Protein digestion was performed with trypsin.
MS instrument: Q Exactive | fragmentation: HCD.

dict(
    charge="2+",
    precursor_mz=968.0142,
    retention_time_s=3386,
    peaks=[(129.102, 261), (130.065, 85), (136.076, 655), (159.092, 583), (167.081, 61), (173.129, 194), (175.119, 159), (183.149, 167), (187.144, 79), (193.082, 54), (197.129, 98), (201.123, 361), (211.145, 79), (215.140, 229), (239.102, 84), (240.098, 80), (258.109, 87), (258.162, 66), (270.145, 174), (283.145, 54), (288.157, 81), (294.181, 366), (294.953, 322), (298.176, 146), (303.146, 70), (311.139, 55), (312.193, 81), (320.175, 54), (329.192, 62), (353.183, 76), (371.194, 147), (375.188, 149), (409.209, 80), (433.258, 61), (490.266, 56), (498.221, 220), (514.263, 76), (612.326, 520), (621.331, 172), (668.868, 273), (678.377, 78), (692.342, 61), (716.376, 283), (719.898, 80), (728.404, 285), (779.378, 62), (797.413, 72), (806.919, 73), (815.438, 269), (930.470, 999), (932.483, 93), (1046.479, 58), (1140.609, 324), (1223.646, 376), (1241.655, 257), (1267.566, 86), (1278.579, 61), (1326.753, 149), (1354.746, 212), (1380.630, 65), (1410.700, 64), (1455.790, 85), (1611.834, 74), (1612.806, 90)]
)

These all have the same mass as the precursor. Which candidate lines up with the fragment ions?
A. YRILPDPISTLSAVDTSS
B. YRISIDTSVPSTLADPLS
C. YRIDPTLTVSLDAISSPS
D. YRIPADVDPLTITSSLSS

D fits best. Matched fragment ions of the b and y series: 4 for A, 3 for B, 2 for C and 13 for D.

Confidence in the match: confident
Interpreted peaks:
| m/z | ion |
|---|---|
| 136.08 | imm Y |
| 173.13 | internal-SL-CO |
| 183.15 | internal-IP-CO |
| 187.14 | internal-LT-CO |
| 193.08 | y2 |
| 197.13 | internal-LT-H2O |
| 201.12 | internal-SL |
| 211.15 | internal-IP |
| 215.14 | internal-LT |
| 288.16 | y3-H2O |
| 294.18 | internal-PLT-H2O |
| 303.15 | b2-NH3 |
| 312.19 | internal-PLT |
| 320.18 | b2 |
| 375.19 | y4-H2O |
| 433.26 | b3 |
| 498.22 | internal-PADVD |
| 514.26 | b9^2 |
| 612.33 | b11-H2O^2 |
| 621.33 | b11^2 |
| 668.87 | b12-H2O^2 |
| 716.38 | b6 |
| 728.40 | b13^2 |
| 806.92 | b15-NH3^2 |
| 815.44 | b7 |
| 930.47 | b8 |
| 1140.61 | b10 |
| 1223.65 | b11-H2O |
| 1241.66 | b11 |
| 1326.75 | a12 |
| 1354.75 | b12 |
| 1455.79 | b13 |
| 1611.83 | b15-H2O |
| 1612.81 | b15-NH3 |